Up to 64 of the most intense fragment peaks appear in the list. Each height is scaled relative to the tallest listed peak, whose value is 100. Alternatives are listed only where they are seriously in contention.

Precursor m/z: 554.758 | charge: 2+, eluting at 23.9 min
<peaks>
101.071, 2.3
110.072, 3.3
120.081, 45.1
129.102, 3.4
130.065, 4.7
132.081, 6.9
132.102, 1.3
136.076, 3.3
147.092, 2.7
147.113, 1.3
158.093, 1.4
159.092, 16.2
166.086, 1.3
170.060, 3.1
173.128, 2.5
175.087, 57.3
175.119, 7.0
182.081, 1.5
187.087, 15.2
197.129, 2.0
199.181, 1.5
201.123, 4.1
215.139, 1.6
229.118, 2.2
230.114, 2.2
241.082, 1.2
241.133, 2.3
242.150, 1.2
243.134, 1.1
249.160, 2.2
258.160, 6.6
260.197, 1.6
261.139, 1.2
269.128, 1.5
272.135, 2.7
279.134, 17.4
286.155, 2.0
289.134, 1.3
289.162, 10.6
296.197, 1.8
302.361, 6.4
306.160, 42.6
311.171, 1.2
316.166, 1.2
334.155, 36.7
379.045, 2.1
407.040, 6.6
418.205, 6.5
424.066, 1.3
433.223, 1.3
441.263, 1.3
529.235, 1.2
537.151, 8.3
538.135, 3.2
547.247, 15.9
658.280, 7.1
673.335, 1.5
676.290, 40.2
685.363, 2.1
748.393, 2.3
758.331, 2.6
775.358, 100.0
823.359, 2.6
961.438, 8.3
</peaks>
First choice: FWVEEENR 0.99
Bond coverage: 7 of 7
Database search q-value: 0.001
Measured neutral mass: 1107.501 Da
Order not fixed by the main ion series: none
Fragment matches:
| m/z | ion |
|---|---|
| 175.12 | y1 |
| 289.16 | y2 |
| 418.21 | y3 |
| 547.25 | y4 |
| 676.29 | y5 |
| 775.36 | y6 |
| 961.44 | y7 |
| 334.16 | b2 |
| 433.22 | b3 |
| 158.09 | y1-NH3 |
| 272.14 | y2-NH3 |
| 529.24 | y4-H2O |
| 658.28 | y5-H2O |
| 758.33 | y6-NH3 |
| 306.16 | a2 |
| 201.12 | int. VE-CO |
| 229.12 | int. VE |
| 258.16 | int. WV-CO |
| 286.16 | int. WV |
| 120.08 | immonium F |
| 159.09 | immonium W |

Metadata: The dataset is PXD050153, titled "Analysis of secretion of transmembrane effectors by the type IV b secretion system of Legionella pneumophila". Species: Legionella pneumophila. Proteolytic enzyme: trypsin. Spectra were recorded on Q Exactive using HCD fragmentation.